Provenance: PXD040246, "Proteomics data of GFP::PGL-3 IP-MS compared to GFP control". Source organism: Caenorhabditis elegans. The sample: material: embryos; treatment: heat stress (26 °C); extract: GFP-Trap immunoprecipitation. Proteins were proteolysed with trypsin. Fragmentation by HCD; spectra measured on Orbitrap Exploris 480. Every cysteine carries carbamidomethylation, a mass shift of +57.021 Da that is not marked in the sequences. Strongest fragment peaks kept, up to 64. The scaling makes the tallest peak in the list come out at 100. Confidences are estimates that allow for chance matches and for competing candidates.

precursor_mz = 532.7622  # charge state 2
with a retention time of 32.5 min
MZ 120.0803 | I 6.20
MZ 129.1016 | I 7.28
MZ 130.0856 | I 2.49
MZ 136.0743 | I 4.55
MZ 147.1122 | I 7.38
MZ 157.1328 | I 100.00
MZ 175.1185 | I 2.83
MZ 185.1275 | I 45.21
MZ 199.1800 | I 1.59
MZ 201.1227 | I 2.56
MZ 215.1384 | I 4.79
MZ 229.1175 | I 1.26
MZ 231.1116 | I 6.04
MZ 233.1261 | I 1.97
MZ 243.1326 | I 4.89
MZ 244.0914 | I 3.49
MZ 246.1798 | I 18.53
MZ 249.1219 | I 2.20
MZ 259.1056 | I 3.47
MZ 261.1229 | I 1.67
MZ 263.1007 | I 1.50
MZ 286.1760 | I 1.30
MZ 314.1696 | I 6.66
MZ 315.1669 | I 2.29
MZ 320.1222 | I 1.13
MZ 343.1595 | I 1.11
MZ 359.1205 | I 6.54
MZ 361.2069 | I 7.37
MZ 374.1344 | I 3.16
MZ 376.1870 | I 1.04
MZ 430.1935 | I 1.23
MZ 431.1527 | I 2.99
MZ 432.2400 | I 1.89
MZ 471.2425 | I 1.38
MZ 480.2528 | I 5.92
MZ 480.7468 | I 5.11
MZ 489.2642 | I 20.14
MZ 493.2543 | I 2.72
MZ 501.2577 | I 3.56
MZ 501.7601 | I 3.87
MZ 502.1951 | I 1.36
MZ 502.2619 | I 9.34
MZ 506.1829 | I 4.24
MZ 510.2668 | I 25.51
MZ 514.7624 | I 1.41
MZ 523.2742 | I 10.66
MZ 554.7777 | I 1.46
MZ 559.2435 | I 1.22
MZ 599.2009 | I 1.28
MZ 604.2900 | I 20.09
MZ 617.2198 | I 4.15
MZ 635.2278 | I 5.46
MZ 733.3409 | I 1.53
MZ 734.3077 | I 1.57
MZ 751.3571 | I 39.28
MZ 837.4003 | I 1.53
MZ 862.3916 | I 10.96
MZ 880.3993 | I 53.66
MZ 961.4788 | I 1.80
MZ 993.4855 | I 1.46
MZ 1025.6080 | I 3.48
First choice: ALEFDGADVK (confidence 0.90)
Modifications: none
Calculated mass: 1063.5186 Da
Share of listed intensity explained: 74%
Organism: Caenorhabditis elegans
Fragment matches:
MZ 120.0803 | I 6.20 | assignment immonium F
MZ 129.1016 | I 7.28 | assignment y1-H2O
MZ 130.0856 | I 2.49 | assignment y1-NH3
MZ 136.0743 | I 4.55 | assignment ?
MZ 147.1122 | I 7.38 | assignment y1
MZ 157.1328 | I 100.00 | assignment a2
MZ 175.1185 | I 2.83 | assignment ?
MZ 185.1275 | I 45.21 | assignment b2
MZ 199.1800 | I 1.59 | assignment ?
MZ 201.1227 | I 2.56 | assignment ?
MZ 215.1384 | I 4.79 | assignment internal LE-CO
MZ 229.1175 | I 1.26 | assignment ?
MZ 231.1116 | I 6.04 | assignment ?
MZ 233.1261 | I 1.97 | assignment ?
MZ 243.1326 | I 4.89 | assignment internal LE
MZ 244.0914 | I 3.49 | assignment internal DGA
MZ 246.1798 | I 18.53 | assignment y2
MZ 249.1219 | I 2.20 | assignment ?
MZ 259.1056 | I 3.47 | assignment ?
MZ 261.1229 | I 1.67 | assignment ?
MZ 263.1007 | I 1.50 | assignment internal FD
MZ 286.1760 | I 1.30 | assignment a3
MZ 314.1696 | I 6.66 | assignment b3
MZ 315.1669 | I 2.29 | assignment ?
MZ 320.1222 | I 1.13 | assignment internal FDG
MZ 343.1595 | I 1.11 | assignment internal GADV
MZ 359.1205 | I 6.54 | assignment internal DGAD
MZ 361.2069 | I 7.37 | assignment y3
MZ 374.1344 | I 3.16 | assignment ?
MZ 376.1870 | I 1.04 | assignment y7 2+
MZ 430.1935 | I 1.23 | assignment ?
MZ 431.1527 | I 2.99 | assignment ?
MZ 432.2400 | I 1.89 | assignment y4
MZ 471.2425 | I 1.38 | assignment ?
MZ 480.2528 | I 5.92 | assignment ?
MZ 480.7468 | I 5.11 | assignment ?
MZ 489.2642 | I 20.14 | assignment y5
MZ 493.2543 | I 2.72 | assignment ?
MZ 501.2577 | I 3.56 | assignment ?
MZ 501.7601 | I 3.87 | assignment ?
MZ 502.1951 | I 1.36 | assignment ?
MZ 502.2619 | I 9.34 | assignment ?
MZ 506.1829 | I 4.24 | assignment ?
MZ 510.2668 | I 25.51 | assignment ?
MZ 514.7624 | I 1.41 | assignment ?
MZ 523.2742 | I 10.66 | assignment ?
MZ 554.7777 | I 1.46 | assignment ?
MZ 559.2435 | I 1.22 | assignment ?
MZ 599.2009 | I 1.28 | assignment ?
MZ 604.2900 | I 20.09 | assignment y6
MZ 617.2198 | I 4.15 | assignment ?
MZ 635.2278 | I 5.46 | assignment ?
MZ 733.3409 | I 1.53 | assignment y7-H2O
MZ 734.3077 | I 1.57 | assignment ?
MZ 751.3571 | I 39.28 | assignment y7
MZ 837.4003 | I 1.53 | assignment ?
MZ 862.3916 | I 10.96 | assignment y8-H2O
MZ 880.3993 | I 53.66 | assignment y8
MZ 961.4788 | I 1.80 | assignment ?
MZ 993.4855 | I 1.46 | assignment y9
MZ 1025.6080 | I 3.48 | assignment ?